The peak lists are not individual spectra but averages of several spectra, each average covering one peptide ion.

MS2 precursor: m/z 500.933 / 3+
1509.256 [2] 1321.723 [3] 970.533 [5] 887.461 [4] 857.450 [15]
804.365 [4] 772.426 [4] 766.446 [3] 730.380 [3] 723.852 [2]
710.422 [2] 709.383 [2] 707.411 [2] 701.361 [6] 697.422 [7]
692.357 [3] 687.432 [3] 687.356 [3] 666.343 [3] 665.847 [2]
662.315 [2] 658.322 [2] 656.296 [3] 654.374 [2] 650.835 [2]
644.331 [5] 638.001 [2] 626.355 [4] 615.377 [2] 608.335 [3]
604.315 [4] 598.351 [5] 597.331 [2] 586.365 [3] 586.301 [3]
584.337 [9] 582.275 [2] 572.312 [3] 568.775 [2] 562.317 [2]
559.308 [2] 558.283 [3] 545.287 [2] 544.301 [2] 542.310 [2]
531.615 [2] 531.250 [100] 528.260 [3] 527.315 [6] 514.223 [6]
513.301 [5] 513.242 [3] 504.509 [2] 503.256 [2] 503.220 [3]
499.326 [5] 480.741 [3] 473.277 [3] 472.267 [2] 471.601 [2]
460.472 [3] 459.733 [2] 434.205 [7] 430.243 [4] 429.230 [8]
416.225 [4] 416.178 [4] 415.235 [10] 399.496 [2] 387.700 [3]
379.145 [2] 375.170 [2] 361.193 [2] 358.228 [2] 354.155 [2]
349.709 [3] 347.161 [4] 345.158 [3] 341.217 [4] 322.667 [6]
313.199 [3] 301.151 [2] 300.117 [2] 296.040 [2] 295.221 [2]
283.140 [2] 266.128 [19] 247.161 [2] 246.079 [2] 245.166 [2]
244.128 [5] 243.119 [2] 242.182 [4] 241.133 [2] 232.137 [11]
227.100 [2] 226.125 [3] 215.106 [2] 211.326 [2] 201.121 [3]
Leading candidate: VADKVALC(cam)LPSDGR (prob. 99%)
Modifications: carbamidomethylation on C8
Elemental formula: C63H109N19O21S
Theoretical neutral mass: 1499.7766 Da
Residues the ladder does not order: K4-V5, G13-R14
Interpreted peaks: y5 531.250, y5++ 266.128, b8 857.450, y2 232.137, b6 584.337, b8++ 429.230, y4 434.205, b7 697.422, y6++ 322.667, y5-NH3 514.223, y13++ 701.361, y6 644.331, internal DK 244.128, b9 970.533, b5 513.301, y3 347.161, y7 804.365, y4-H2O 416.178, y11++ 608.335, internal ALC(cam) 345.158, y5-H2O 513.242, y12++ isotope 666.343, y13-H2O++ 692.357, y12++ 665.847, internal PSD 300.117

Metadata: Taxon: Zea mays. The technique used to fragment the peptides was CID.